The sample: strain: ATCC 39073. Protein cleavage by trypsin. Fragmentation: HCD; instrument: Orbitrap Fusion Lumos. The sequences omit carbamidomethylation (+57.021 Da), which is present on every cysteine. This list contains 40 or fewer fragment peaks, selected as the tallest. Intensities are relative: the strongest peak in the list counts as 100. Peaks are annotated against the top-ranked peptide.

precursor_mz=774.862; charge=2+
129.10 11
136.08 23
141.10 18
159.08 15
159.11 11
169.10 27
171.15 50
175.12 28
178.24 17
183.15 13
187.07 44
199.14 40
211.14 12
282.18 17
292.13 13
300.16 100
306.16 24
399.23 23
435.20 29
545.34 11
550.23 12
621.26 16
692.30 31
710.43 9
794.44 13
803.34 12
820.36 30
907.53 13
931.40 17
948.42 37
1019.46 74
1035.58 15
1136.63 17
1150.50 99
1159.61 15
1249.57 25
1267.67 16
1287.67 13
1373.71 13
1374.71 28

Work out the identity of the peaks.
y(1) +R 175.12
y(2) +M 306.16
y(3) +E 435.20
y(4) +D 550.23
y(5) +A 621.26
y(6) +A 692.30
y(7) +Q 820.36
y(8) +Q 948.42
y(9) +A 1019.46
y(10) +M 1150.50
y(11) +V 1249.57
b(2) +DA 187.07
b(3) +L 300.16
b(4) +V 399.23
y(7)-17 803.34
y(8)-17 931.40
a(2) 159.08

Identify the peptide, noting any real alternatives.
DALVMAQQAADEMR 99%
Probable co-eluting peptide: APIMTGALGSTFIAAK, 2+, precursor 774.93. Ions: b(2) 169.10, b(3) 282.18, y(8) 794.44, y(9) 907.53, y(11) 1035.58, y(12) 1136.63, y(13) 1267.67